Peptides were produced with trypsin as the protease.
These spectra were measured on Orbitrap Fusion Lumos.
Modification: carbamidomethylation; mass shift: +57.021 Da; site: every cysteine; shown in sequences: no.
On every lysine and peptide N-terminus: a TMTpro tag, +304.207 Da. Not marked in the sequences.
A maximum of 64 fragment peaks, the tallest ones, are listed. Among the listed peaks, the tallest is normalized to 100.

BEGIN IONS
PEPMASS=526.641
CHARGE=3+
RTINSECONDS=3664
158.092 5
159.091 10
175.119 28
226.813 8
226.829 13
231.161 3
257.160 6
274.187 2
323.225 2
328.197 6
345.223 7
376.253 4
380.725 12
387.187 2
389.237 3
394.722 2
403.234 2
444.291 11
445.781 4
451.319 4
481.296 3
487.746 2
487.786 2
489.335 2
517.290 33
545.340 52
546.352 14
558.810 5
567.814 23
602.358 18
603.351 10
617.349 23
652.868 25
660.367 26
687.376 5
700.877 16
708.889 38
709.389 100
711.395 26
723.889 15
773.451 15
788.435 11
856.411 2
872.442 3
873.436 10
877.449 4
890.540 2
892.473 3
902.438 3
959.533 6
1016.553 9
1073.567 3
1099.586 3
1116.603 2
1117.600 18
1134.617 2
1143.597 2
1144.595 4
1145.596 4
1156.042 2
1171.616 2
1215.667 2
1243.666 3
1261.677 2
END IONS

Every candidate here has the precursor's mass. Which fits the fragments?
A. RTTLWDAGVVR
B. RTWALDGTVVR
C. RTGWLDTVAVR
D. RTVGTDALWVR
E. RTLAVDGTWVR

C
How many b and y ions does each candidate match? 6 for A, 6 for B, 17 for C, 6 for D and 6 for E.

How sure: high
Assigned peaks: 158.092 (y1-NH3); 159.091 (immonium W); 175.119 (y1); 231.161 (b1++); 257.160 (y2-NH3); 274.187 (y2); 328.197 (y3-NH3); 345.223 (y3); 387.187 (internal-DTVA); 394.722 (b4-NH3++); 403.234 (b4++); 444.291 (y4); 517.290 (b6++); 545.340 (y5); 558.810 (b7-H2O++); 567.814 (b7++); 602.358 (b3-NH3); 617.349 (b8++); 652.868 (b9++); 660.367 (y6); 773.451 (y7); 788.435 (b4-NH3); 959.533 (y8); 1016.553 (y9); 1099.586 (y10-H2O); 1116.603 (b7-H2O); 1117.600 (y10); 1134.617 (b7)